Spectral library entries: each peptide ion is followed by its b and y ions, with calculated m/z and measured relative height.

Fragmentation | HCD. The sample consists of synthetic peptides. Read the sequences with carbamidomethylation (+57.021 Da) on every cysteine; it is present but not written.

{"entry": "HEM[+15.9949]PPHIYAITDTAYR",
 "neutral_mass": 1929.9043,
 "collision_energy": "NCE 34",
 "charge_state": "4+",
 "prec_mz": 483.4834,
 "ms2": [[175.119, 34, "y1"], [255.637, 2, "y4++"], [267.109, 10, "b2"], [338.182, 34, "y2"], [341.157, 5, "b8+++"], [373.158, 100, "b6++"], [409.219, 42, "y3"], [414.144, 4, "b3"], [429.700, 76, "b7++"], [510.267, 56, "y4"], [511.232, 74, "b8++"], [546.750, 89, "b9++"], [603.292, 4, "b10++"], [625.294, 46, "y5"], [711.330, 2, "b12++"], [726.342, 21, "y6"], [745.309, 26, "b6"], [858.393, 6, "b7"]]}

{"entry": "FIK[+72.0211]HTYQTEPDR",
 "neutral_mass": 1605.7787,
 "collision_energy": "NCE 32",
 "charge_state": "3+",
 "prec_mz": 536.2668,
 "ms2": [[175.119, 100, "y1"], [261.160, 4, "b2"], [290.146, 6, "y2"], [299.671, 4, "b4++"], [350.195, 3, "b5++"], [373.177, 1, "y6++"], [431.727, 2, "b6++"], [495.756, 9, "b7++"], [516.241, 32, "y4"], [573.762, 8, "y9++"], [598.335, 3, "b4"], [617.289, 33, "y5"], [673.820, 16, "y10++"], [699.382, 11, "b5"], [730.362, 10, "y11++"], [745.348, 14, "y6"], [908.411, 7, "y7"], [990.504, 1, "b7"], [1009.458, 5, "y8"], [1146.517, 1, "y9"]]}

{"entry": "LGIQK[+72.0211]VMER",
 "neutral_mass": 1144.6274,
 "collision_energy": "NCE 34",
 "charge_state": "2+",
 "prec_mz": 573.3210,
 "ms2": [[171.113, 17, "b2"], [175.119, 28, "y1"], [284.197, 7, "b3"], [304.162, 13, "y2"], [367.697, 1, "y5++"], [412.255, 3, "b4"], [431.726, 10, "y6++"], [435.202, 36, "y3"], [486.265, 1, "b8++"], [488.268, 2, "y7++"], [534.270, 55, "y4"], [612.372, 3, "b5"], [711.440, 1, "b6"], [734.387, 84, "y5"], [862.445, 100, "y6"], [975.529, 16, "y7"], [1032.551, 60, "y8"]]}

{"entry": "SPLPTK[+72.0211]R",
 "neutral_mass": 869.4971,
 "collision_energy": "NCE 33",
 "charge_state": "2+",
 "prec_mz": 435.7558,
 "ms2": [[175.119, 17, "y1"], [185.092, 27, "b2"], [287.171, 15, "y4++"], [298.176, 4, "b3"], [343.713, 1, "y5++"], [375.235, 2, "y2"], [392.240, 1, "y6++"], [476.283, 8, "y3"], [573.336, 100, "y4"], [686.420, 21, "y5"], [696.393, 1, "b6"], [783.472, 2, "y6"]]}

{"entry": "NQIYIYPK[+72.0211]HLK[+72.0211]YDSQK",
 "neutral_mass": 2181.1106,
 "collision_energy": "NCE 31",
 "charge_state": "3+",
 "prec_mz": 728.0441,
 "ms2": [[138.089, 4, "y2++"], [147.113, 37, "y1"], [243.109, 100, "b2"], [275.171, 5, "y2"], [356.193, 33, "b3"], [362.203, 18, "y3"], [477.230, 6, "y4"], [519.256, 4, "b4"], [545.780, 8, "y8++"], [546.790, 2, "b8++"], [632.340, 2, "b5"], [640.294, 56, "y5"], [645.838, 7, "y9++"], [694.364, 52, "y10++"], [775.896, 47, "y11++"], [795.404, 1, "b6"], [832.438, 6, "y12++"], [840.410, 10, "y6"], [913.970, 11, "y13++"], [953.494, 6, "y7"], [954.481, 10, "b14++"], [970.512, 2, "y14++"], [1090.553, 13, "y8"], [1092.572, 3, "b8"], [1290.669, 3, "y9"], [1387.722, 39, "y10"], [1550.785, 6, "y11"], [1663.869, 2, "y12"]]}

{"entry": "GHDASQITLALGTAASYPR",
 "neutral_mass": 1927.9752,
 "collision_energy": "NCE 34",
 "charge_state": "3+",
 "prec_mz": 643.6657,
 "ms2": [[175.119, 17, "y1"], [195.088, 8, "b2"], [272.172, 19, "y2"], [298.625, 2, "b6++"], [310.115, 3, "b3"], [355.167, 5, "b7++"], [381.152, 5, "b4"], [383.198, 2, "y7++"], [405.691, 17, "b8++"], [435.235, 10, "y3"], [462.233, 8, "b9++"], [468.184, 4, "b5"], [468.251, 3, "y9++"], [497.751, 7, "b10++"], [522.267, 21, "y4"], [554.293, 2, "b11++"], [593.304, 35, "y5"], [596.242, 23, "b6"], [664.341, 22, "y6"], [709.326, 14, "b7"], [765.389, 22, "y7"], [810.374, 28, "b8"], [822.410, 100, "y8"], [829.413, 3, "b17++"], [923.458, 11, "b9"], [935.495, 30, "y9"], [936.484, 9, "y18++"], [994.495, 29, "b10"], [1006.532, 22, "y10"], [1107.579, 6, "b11"], [1119.616, 5, "y11"]]}

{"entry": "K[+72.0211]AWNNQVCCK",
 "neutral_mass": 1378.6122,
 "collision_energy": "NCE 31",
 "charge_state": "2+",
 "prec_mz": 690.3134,
 "ms2": [[147.113, 24, "y1"], [272.160, 100, "b2"], [343.666, 1, "b5++"], [407.696, 1, "b6++"], [457.230, 1, "b7++"], [458.240, 56, "b3"], [461.697, 1, "y7++"], [467.174, 1, "y3"], [572.283, 9, "b4"], [686.326, 8, "b5"], [694.301, 4, "y5"], [808.344, 19, "y6"], [814.384, 11, "b6"], [913.453, 4, "b7"], [922.387, 37, "y7"], [1073.483, 1, "b8"]]}

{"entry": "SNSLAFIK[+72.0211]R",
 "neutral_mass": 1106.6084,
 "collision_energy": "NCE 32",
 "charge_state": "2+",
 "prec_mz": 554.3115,
 "ms2": [[175.119, 15, "y1"], [202.082, 47, "b2"], [289.114, 29, "b3"], [353.716, 1, "y5++"], [375.235, 11, "y2"], [402.198, 1, "b4"], [410.258, 1, "y6++"], [473.235, 4, "b5"], [488.319, 22, "y3"], [620.304, 1, "b6"], [635.388, 57, "y4"], [706.425, 100, "y5"], [819.509, 19, "y6"], [906.541, 31, "y7"], [933.504, 1, "b8"], [1020.584, 1, "y8"]]}

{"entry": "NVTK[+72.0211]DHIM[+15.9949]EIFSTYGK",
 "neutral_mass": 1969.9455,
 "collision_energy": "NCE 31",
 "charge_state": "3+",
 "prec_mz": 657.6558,
 "ms2": [[147.113, 72, "y1"], [204.134, 86, "y2"], [214.119, 65, "b2"], [258.145, 17, "b4++"], [278.142, 4, "y5++"], [367.198, 50, "y3"], [468.245, 14, "y4"], [555.277, 14, "y5"], [578.769, 2, "b9++"], [602.800, 12, "y10++"], [630.309, 17, "b5"], [635.311, 3, "b10++"], [671.329, 18, "y11++"], [702.346, 28, "y6"], [728.842, 5, "y12++"], [828.901, 13, "y13++"], [879.424, 100, "y14++"], [1091.508, 24, "y9"], [1156.530, 1, "b9"], [1204.592, 10, "y10"], [1341.651, 9, "y11"], [1456.678, 6, "y12"]]}

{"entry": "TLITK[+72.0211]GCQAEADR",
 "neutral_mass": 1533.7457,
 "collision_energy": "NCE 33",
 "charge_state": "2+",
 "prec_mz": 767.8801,
 "ms2": [[175.119, 33, "y1"], [215.139, 100, "b2"], [290.146, 8, "y2"], [328.223, 10, "b3"], [361.183, 21, "y3"], [429.271, 8, "b4"], [490.226, 9, "y4"], [561.263, 19, "y5"], [689.321, 8, "y6"], [906.373, 23, "y8"], [1360.641, 3, "b12"]]}

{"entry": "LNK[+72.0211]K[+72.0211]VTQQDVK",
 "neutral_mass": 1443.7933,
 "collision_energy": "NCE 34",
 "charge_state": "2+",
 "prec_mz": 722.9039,
 "ms2": [[147.113, 39, "y1"], [228.134, 24, "b2"], [246.181, 25, "y2"], [361.208, 13, "y3"], [428.250, 65, "b3"], [489.267, 21, "y4"], [609.340, 20, "y9++"], [617.325, 11, "y5"], [628.366, 12, "b4"], [718.373, 86, "y6"], [727.435, 9, "b5"], [817.441, 100, "y7"], [1017.557, 60, "y8"], [1217.674, 31, "y9"]]}

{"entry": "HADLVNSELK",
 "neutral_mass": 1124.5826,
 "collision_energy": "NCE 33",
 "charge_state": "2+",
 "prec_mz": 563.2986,
 "ms2": [[147.113, 100, "y1"], [209.103, 75, "b2"], [260.197, 13, "y2"], [324.130, 29, "b3"], [437.214, 58, "b4"], [536.283, 33, "b5"], [590.314, 52, "y5"], [689.383, 35, "y6"]]}

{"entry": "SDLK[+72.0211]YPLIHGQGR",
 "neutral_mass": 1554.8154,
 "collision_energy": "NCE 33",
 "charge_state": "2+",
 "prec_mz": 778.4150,
 "ms2": [[175.119, 23, "y1"], [316.150, 9, "b3"], [417.220, 10, "y4"], [439.254, 5, "y8++"], [516.266, 11, "b4"], [554.279, 13, "y5"], [667.363, 7, "y6"], [780.448, 5, "y7"], [877.500, 100, "y8"], [1040.564, 35, "y9"], [1139.609, 7, "b9"]]}

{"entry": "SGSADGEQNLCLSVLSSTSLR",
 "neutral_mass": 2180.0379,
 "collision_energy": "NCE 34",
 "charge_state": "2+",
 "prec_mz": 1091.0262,
 "ms2": [[145.061, 15, "b2"], [175.119, 45, "y1"], [232.093, 12, "b3"], [288.203, 11, "y2"], [303.130, 3, "b4"], [375.235, 14, "y3"], [418.157, 14, "b5"], [476.283, 13, "y4"], [563.315, 25, "y5"], [604.221, 8, "b7"], [650.347, 62, "y6"], [732.279, 6, "b8"], [763.431, 63, "y7"], [846.322, 3, "b9"], [862.499, 28, "y8"], [949.531, 72, "y9"], [959.406, 7, "b10"], [1062.615, 50, "y10"], [1222.646, 100, "y11"], [1335.730, 45, "y12"], [1449.773, 46, "y13"], [1577.832, 25, "y14"], [1706.874, 4, "y15"], [1763.896, 9, "y16"]]}